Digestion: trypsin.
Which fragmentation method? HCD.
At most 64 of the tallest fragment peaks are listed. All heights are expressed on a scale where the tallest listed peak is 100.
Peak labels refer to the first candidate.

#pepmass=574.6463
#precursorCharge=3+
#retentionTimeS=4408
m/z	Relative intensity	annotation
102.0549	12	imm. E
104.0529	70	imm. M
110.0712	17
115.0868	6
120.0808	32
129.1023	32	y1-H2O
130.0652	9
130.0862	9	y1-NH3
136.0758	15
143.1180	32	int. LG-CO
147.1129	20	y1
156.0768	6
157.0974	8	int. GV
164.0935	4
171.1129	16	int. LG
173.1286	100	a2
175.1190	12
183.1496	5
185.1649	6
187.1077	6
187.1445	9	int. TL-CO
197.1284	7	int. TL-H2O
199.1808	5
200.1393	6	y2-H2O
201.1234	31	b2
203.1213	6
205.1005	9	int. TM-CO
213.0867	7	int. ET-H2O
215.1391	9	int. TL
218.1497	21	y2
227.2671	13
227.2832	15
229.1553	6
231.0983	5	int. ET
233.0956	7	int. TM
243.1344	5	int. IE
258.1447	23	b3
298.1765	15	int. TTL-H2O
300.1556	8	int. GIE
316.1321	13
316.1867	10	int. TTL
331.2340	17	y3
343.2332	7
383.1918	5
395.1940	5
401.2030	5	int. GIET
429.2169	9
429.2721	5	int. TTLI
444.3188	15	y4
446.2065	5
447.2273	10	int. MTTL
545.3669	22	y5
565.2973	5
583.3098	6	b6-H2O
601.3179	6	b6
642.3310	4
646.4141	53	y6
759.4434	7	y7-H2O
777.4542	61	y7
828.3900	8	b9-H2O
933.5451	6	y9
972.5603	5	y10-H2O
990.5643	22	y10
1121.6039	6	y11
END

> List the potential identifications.
SLGIETMGGVMTTLIAK (99%)

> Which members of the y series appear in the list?
y1, y2, y3, y4, y5, y6, y7, y9, y10 and y11.

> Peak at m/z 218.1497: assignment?
The ion observed at m/z 218.1497 is y2. It represents the last 2 residues (AK), charge 1+.

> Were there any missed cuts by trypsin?
Zero missed sites.